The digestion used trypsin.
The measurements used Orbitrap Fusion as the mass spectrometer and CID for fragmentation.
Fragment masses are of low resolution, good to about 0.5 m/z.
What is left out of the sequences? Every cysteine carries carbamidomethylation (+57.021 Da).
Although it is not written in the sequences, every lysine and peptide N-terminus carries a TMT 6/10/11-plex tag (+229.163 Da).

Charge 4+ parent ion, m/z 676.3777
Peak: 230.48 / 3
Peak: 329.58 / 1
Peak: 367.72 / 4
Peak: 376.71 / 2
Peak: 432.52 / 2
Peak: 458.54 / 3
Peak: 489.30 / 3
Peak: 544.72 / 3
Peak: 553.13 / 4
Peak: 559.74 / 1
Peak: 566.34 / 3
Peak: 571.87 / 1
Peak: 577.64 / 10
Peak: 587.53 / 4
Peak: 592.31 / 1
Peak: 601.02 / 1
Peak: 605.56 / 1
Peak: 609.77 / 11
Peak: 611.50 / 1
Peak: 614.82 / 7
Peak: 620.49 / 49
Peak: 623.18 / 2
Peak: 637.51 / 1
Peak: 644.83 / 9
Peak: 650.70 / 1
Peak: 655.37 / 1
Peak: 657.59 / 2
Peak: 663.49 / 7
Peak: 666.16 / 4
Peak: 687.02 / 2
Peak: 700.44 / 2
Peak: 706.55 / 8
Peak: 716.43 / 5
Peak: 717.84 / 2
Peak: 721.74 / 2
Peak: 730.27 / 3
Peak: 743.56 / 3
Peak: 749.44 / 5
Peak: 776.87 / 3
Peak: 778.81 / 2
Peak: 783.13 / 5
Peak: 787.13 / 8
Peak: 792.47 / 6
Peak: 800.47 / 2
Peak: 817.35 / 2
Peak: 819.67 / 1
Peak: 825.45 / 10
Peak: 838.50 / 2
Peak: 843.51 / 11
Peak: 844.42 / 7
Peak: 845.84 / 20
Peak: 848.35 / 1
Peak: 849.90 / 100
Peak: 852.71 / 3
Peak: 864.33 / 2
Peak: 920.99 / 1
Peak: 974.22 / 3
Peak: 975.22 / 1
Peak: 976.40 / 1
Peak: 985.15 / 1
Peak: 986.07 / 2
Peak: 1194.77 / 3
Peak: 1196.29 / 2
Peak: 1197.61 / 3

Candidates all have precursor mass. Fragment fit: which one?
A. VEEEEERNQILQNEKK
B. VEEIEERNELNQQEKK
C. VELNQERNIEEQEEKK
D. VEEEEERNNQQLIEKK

Final answer: A, VEEEEERNQILQNEKK. b and y ions with a match: 27 for A, 14 for B, 11 for C and 23 for D.

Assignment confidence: 0.99
Assigned peaks: 458.54 (b2); 553.13 (y5^2); 587.53 (b3); 609.77 (y6^2); 620.49 (y11^3); 666.16 (y7^2); 716.43 (b4); 730.27 (y8^2); 787.13 (y9^2); 845.84 (y3-NH3 or b5); 864.33 (b12^2)